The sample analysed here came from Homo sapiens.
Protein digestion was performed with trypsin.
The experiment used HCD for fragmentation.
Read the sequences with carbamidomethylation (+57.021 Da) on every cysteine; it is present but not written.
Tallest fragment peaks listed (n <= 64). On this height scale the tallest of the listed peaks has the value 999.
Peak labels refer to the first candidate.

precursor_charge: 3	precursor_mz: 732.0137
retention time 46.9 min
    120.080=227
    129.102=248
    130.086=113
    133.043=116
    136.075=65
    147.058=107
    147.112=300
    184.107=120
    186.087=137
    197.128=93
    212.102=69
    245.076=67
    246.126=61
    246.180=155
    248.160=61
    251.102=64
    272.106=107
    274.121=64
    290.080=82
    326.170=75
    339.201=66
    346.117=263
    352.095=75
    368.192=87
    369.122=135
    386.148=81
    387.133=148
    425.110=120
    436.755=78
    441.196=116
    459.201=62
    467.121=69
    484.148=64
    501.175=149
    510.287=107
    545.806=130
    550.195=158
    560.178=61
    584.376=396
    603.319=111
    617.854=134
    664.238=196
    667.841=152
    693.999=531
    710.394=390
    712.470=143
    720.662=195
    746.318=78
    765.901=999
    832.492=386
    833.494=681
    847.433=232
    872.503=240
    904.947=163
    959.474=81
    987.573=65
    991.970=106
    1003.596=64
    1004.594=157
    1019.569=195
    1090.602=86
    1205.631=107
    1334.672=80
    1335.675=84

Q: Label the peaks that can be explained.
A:
| m/z | ion |
|---|---|
| 147.112 | y1 +K |
| 246.180 | y2 +V |
| 584.376 | y5 +PQL |
| 712.470 | y6 +K |
| 872.503 | y7 +C |
| 436.755 | y7^2 |
| 1019.569 | y8 +F |
| 510.287 | y8^2 |
| 1090.602 | y9 +A |
| 545.806 | y9^2 |
| 1205.631 | y10 +D |
| 603.319 | y10^2 |
| 1334.672 | y11 +E |
| 667.841 | y11^2 |
| 765.901 | y13^2 +PV |
| 847.433 | y14^2 +Y |
| 904.947 | y15^2 +D |
| 386.148 | b3 +[Carbamyl]-NPM |
| 501.175 | b4 +D |
| 664.238 | b5 +Y |
| 129.102 | y1-H2O |
| 130.086 | y1-NH3 |
| 369.122 | b3-NH3 |
| 484.148 | b4-NH3 |
| 197.128 | internal PV |
| 245.076 | internal ED |
| 326.170 | internal PVE |
| 339.201 | internal PQL |
| 441.196 | internal PVED |
| 120.080 | imm(F) |
| 133.043 | imm(C(cam)) |
| 136.075 | imm(Y) |
| 1335.675 | y11 isotope |

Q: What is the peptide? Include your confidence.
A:
1. [Carbamyl]-NPMDYPVEDAFCKPQLVK - almost certain, 99%

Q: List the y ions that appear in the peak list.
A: y1, y2, y5, y6, y7, y8, y9, y10, y11, y13, y14 and y15.

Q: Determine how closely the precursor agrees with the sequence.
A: From the calculated m/z, 732.0151, an error of -1.9 ppm follows.

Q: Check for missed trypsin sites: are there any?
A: Zero.